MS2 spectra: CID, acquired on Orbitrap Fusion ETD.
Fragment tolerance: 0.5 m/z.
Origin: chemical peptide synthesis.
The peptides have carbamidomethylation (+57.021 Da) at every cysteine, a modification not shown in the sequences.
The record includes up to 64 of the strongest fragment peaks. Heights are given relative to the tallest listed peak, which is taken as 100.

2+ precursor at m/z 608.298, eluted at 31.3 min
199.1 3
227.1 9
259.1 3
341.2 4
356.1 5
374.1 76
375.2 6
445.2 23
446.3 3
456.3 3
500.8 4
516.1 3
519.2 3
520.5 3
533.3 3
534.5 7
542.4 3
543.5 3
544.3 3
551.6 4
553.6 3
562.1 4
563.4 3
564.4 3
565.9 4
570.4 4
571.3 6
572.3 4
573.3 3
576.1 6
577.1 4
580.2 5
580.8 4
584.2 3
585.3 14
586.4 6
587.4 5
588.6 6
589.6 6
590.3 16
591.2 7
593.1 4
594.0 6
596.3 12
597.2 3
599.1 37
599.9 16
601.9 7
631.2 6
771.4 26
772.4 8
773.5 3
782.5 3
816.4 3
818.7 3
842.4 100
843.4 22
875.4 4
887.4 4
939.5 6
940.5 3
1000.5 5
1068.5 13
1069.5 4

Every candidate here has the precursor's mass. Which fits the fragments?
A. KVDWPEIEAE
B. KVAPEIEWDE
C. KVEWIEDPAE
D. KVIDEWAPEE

KVIDEWAPEE, option D. Matched b and y ion counts: 3 for A, 2 for B, 3 for C and 12 for D.

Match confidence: almost certain
Identified fragments: b7 (842.4), y3 (374.1), parent-H2O^2 (599.1), b6 (771.4), y4 (445.2), b7+i (843.4), b5 (585.3), b9 (1068.5), b6+i (772.4), b8 (939.5), b5+i (586.4), y3+i (375.2), y5 (631.2), y3-H2O (356.1), b3 (341.2), y7 (875.4), y2-H2O (259.1), y4+i (446.3), b8+i (940.5), b4 (456.3)